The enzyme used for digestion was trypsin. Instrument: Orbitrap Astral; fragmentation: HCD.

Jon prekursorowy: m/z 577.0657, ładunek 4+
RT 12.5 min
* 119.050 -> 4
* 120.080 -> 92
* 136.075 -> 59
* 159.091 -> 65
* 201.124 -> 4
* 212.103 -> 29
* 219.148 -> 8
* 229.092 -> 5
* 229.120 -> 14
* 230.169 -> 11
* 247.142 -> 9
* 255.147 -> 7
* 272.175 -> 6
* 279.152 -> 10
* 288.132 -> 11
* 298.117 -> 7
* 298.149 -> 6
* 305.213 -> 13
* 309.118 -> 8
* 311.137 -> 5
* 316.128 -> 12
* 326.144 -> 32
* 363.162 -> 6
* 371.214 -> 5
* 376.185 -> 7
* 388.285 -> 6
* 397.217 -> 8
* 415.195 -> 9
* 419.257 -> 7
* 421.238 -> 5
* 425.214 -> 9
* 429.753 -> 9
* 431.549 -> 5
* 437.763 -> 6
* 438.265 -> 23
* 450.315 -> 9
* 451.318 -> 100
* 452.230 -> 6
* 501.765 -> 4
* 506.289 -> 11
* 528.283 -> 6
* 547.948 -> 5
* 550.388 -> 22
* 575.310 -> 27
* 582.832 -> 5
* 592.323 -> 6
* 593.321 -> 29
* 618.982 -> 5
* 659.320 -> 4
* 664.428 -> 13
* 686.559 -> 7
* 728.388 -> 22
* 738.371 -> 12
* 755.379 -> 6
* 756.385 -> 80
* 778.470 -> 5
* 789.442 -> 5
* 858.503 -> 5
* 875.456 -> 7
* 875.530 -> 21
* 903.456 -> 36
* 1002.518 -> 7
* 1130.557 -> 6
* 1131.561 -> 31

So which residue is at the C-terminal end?
Lysine, written K.

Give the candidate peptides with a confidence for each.
(tmtpro)-NSSYFVEWIPNNVK(tmtpro)
Assignment confidence: near certain

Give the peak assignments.
120.080 imm(F)
136.075 imm(Y)
159.091 imm(W)
201.124 internal VE-CO
212.103 internal PN
219.148 internal FV-CO
229.092 internal NN
229.120 internal VE
247.142 internal FV
288.132 internal EW-CO
298.117 internal EW-H2O
305.213 tag ion
311.137 internal YF
316.128 internal EW
326.144 internal PNN
376.185 internal FVE
415.195 internal VEW
419.257 b1+
425.214 internal PNNV
429.753 y5-NH3++
438.265 y5++
451.318 y1+
506.289 b2+
528.283 internal VEWI
550.388 y2+
575.310 b3-H2O+
593.321 b3+
664.428 y3+
728.388 a4+
738.371 b4-H2O+
756.385 b4+
778.470 y4+
858.503 y5-NH3+
875.456 a5+
875.530 y5+
903.456 b5+
1002.518 b6+
1131.561 b7+

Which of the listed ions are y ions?
y1, y2, y3, y4 and y5.